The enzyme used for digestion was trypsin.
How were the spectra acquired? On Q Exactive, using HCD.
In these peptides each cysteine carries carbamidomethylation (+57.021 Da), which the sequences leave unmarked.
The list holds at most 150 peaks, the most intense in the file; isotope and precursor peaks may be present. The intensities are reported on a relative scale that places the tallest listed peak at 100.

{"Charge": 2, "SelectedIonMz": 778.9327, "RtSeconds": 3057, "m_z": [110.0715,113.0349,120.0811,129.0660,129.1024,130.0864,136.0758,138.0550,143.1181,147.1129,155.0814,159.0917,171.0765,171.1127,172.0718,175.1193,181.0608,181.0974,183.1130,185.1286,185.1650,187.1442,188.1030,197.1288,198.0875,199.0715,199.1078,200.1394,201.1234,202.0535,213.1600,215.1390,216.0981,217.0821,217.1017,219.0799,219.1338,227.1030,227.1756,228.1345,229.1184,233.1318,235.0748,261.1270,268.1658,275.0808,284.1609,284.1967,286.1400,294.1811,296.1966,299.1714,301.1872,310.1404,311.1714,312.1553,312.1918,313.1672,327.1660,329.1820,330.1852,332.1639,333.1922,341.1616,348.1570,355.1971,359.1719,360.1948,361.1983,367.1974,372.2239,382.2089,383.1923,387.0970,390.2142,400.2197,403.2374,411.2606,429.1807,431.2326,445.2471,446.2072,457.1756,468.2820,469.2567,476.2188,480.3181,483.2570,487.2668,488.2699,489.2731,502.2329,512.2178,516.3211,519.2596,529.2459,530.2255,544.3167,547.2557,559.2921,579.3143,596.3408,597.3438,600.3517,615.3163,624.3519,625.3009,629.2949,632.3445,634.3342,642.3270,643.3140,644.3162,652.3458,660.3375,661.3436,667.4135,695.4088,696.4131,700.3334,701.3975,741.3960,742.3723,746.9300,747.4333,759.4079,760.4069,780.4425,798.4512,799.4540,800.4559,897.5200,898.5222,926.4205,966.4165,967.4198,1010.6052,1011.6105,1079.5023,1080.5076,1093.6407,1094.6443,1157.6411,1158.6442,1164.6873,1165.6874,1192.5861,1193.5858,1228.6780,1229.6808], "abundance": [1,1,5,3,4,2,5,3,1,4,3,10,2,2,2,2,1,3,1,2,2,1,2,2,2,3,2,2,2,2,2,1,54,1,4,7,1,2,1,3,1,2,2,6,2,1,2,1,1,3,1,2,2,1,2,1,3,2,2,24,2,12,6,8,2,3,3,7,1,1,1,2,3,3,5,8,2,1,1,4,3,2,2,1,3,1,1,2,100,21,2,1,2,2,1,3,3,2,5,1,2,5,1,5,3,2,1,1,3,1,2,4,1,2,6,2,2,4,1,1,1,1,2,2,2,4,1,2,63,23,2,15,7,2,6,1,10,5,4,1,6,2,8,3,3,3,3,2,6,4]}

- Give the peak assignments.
  129.10 -> y1-H2O | 130.09 -> y1-NH3 | 147.11 -> y1 | 155.08 -> PG internal | 159.09 -> immonium W | 171.11 -> PT-CO internal | 181.10 -> PT-H2O internal | 185.13 -> LA internal | 185.17 -> LV-CO internal | 187.14 -> TI-CO internal | 188.10 -> a2 | 197.13 -> VP internal | 198.09 -> b2-H2O | 199.07 -> b2-NH3 | 199.11 -> PT internal | 200.14 -> NL-CO internal | 213.16 -> LV internal | 215.14 -> TI internal | 216.10 -> b2 | 217.10 -> b2 isotope | 219.08 -> AM[Oxidation] internal | 228.13 -> NL internal | 233.13 -> M[Oxidation]L-CO internal | 261.13 -> M[Oxidation]L internal | 268.17 -> IPG internal | 294.18 -> PTI-H2O internal | 299.17 -> NLA internal | 301.19 -> a3 | 311.17 -> b3-H2O | 312.16 -> b3-NH3 | 312.19 -> PTI internal | 329.18 -> b3 | 330.19 -> b3 isotope | 332.16 -> LAM[Oxidation] internal | 333.19 -> y2 | 341.16 -> PGW internal | 360.19 -> M[Oxidation]LV internal | 361.20 -> M[Oxidation]LV internal isotope | 372.22 -> a4 | 382.21 -> b4-H2O | 383.19 -> b4-NH3 | 390.21 -> y3 | 400.22 -> b4 | 411.26 -> LVPT internal | 431.23 -> AM[Oxidation]LV internal | 445.25 -> LAM[Oxidation]L internal | 446.21 -> NLAM[Oxidation] internal | 469.26 -> y4-H2O | 483.26 -> b5-CH4SO | 487.27 -> y4 | 488.27 -> y4 isotope | 489.27 -> y4 2nd isotope | 519.26 -> a5 | 529.25 -> b5-H2O | 530.23 -> b5-NH3 | 547.26 -> b5 | 596.34 -> b6-CH4SO | 597.34 -> b6-CH4SO isotope | 600.35 -> y5 | 632.34 -> a6 | 642.33 -> b6-H2O | 643.31 -> b6-NH3 | 644.32 -> b6-NH3 isotope | 652.35 -> PTIPGW internal | 660.34 -> b6 | 661.34 -> b6 isotope | 695.41 -> b7-CH4SO | 696.41 -> b7-CH4SO isotope | 701.40 -> y6 | 741.40 -> b7-H2O | 746.93 -> parent-CH4SO++ | 747.43 -> parent-CH4SO++ isotope | 759.41 -> b7 | 760.41 -> b7 isotope | 798.45 -> y7 | 799.45 -> y7 isotope | 800.46 -> y7 2nd isotope | 897.52 -> y8 | 898.52 -> y8 isotope | 1010.61 -> y9 | 1011.61 -> y9 isotope | 1093.64 -> y10-CH4SO | 1094.64 -> y10-CH4SO isotope | 1157.64 -> y10 | 1158.64 -> y10 isotope | 1228.68 -> y11 | 1229.68 -> y11 isotope

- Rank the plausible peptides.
  TNLAM[Oxidation]LVPTIPGWK
Conf.: 0.99

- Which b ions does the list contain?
  b2, b3, b4, b5, b6 and b7.